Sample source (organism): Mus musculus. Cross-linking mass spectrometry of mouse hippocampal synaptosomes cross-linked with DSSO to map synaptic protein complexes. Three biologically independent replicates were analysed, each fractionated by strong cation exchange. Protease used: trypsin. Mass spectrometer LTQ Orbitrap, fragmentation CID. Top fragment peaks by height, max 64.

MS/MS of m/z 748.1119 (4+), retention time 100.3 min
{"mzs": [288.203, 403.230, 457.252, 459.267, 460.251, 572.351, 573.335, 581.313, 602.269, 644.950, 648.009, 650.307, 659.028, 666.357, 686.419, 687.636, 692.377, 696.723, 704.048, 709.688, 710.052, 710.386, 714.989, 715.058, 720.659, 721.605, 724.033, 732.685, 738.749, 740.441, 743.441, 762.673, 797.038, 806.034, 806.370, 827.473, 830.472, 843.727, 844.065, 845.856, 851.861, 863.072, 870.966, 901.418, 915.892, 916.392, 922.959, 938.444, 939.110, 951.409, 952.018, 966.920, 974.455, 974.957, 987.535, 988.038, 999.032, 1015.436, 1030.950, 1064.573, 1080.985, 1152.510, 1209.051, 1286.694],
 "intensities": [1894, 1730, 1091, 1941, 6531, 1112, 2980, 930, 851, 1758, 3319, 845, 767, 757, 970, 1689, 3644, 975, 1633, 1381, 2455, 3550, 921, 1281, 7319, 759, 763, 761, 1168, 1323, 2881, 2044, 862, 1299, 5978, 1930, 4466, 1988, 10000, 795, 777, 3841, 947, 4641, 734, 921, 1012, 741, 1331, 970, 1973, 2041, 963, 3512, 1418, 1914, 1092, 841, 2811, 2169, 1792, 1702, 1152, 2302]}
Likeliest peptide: RVTNDARENEM[Oxidation]DENLEQVSGIIGN[Deamidated]LR, highly likely
Formula: C120H201N39O48S
Precursor error: -0.7 ppm
Intensity explained: 51%
Bonds covered: 11 of 25
Protein match: Synaptosomal-associated protein 25 (Snap25, P60879)
Residues: 136-161
Protein's organism: Mus musculus
Precursor neutral mass: 2988.418 Da
Peak identities:
* 288.20 = y2
* 403.23 = y3
* 460.25 = y4
* 573.34 = y5
* 644.95 = b16+++
* 686.42 = y6
* 687.64 = b17+++
* 720.66 = b18+++
* 743.44 = y7
* 806.37 = b21+++
* 830.47 = y8
* 844.07 = b22+++
* 845.86 = b14++
* 863.07 = b23+++
* 901.42 = b24+++
* 939.11 = b25+++
* 966.92 = b16++
* 1030.95 = b17++
* 1152.51 = b20++
* 1209.05 = b21++